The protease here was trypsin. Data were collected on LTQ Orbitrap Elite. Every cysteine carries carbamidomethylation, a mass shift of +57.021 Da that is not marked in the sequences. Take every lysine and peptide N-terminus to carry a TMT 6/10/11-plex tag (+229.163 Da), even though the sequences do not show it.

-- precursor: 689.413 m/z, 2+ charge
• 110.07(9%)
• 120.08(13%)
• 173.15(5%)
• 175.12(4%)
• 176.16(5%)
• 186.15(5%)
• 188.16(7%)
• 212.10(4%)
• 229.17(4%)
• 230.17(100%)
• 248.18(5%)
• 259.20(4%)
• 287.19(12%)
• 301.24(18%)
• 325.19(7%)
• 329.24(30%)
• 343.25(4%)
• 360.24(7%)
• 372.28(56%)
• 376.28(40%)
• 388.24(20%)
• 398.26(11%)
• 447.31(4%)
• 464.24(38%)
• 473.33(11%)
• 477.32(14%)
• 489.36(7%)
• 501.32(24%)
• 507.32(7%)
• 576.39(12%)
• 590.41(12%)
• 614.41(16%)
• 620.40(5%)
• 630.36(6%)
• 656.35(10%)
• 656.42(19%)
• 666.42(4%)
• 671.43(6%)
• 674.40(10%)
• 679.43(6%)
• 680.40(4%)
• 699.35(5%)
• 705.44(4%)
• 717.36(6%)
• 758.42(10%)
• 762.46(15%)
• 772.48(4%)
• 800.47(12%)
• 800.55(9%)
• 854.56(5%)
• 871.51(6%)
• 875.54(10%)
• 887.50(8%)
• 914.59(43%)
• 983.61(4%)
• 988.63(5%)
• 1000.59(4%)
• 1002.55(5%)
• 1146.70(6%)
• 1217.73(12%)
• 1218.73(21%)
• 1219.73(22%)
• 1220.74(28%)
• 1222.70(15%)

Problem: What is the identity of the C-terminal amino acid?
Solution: It is lysine (K).

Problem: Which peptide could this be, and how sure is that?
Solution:
  GTLEQIMK (confidence 99%)

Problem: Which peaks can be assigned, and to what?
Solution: 230.17 whole tag, 259.20 a1, 287.19 b1, 360.24 a2, 376.28 y1, 388.24 b2, 473.33 a3, 501.32 b3, 507.32 y2, 620.40 y3, 630.36 b4, 680.40 precursor-H2O++, 758.42 b5, 871.51 b6, 1002.55 b7

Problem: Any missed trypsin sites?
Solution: No missed sites.